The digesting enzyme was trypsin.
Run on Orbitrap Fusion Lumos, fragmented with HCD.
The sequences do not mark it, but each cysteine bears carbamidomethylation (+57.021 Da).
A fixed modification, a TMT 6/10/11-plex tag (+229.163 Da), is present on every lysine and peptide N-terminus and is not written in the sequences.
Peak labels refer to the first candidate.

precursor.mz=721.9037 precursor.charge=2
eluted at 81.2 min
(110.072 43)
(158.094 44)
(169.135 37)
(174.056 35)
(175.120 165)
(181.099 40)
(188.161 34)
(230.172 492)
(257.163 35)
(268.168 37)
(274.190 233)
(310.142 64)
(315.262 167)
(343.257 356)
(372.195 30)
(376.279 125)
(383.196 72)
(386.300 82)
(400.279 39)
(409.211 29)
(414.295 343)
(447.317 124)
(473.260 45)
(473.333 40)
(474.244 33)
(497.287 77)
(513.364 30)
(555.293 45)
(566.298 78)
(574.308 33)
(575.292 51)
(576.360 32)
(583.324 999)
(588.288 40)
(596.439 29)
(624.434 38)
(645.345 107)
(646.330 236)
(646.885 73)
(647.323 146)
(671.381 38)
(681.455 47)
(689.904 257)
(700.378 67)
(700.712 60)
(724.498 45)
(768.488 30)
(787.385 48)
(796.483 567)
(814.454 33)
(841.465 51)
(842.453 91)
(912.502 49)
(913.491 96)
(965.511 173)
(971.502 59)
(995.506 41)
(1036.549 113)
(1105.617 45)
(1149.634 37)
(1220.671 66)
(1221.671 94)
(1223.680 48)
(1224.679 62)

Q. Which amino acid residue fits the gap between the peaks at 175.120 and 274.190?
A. It works out to 99.070, which fits valine (V) (residue mass 99.068).

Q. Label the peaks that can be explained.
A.
| m/z | ion |
|---|---|
| 158.094 | y1-NH3 |
| 175.120 | y1 |
| 230.172 | intact tag |
| 257.163 | y2-NH3 |
| 268.168 | int(PLG) |
| 274.190 | y2 |
| 315.262 | a1 |
| 343.257 | b1 |
| 383.196 | int(PLGD) |
| 386.300 | a2 |
| 414.295 | b2 |
| 583.324 | y5-CH4SO |
| 596.439 | a4 |
| 624.434 | b4 |
| 647.323 | y5 |
| 681.455 | b5 |
| 689.904 | precursor-CH4SO++ |
| 768.488 | a6 |
| 796.483 | b6 |
| 965.511 | y9-CH4SO |
| 1036.549 | y10-CH4SO |
| 1105.617 | b9-CH4SO |

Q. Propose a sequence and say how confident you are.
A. LAPLGDPM(+15.99)EVR (almost certain)

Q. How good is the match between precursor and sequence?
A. The calculated m/z comes out at 721.8974, for an error of +8.8 ppm.

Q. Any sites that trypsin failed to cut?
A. Missed cleavages: none.

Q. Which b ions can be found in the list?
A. b1, b2, b4, b5 and b6.